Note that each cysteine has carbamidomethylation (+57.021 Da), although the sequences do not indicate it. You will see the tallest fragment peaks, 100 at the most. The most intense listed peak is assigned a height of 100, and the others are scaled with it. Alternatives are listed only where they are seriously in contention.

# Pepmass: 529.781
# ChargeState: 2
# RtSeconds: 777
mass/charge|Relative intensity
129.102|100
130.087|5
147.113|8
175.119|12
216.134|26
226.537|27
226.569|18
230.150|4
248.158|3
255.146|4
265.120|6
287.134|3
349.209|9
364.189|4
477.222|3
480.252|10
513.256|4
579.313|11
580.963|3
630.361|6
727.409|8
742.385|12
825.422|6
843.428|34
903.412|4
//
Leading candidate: SKTYVMTTK
Confidence in the match: 99%
Modified residues: none; Bonds covered: 7 of 8; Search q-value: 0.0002; From protein: FAD/NAD-binding domain-containing protein (FOMPIDRAFT_161661, S8FBB3)
Ion assignments: y1-H2O (129.10), y7 (843.43), b2 (216.13), y6 (742.39), b5 (579.31), b4 (480.25), y3 (349.21), y1 (147.11), y7-H2O (825.42), y1-NH3 (130.09), y2-H2O (230.15), int. TYV (364.19), y2 (248.16)

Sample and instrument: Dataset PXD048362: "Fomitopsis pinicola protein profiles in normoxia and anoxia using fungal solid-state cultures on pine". The sample originates from Fomitopsis pinicola. Proteins were digested with trypsin. Instrument = Orbitrap Exploris 480.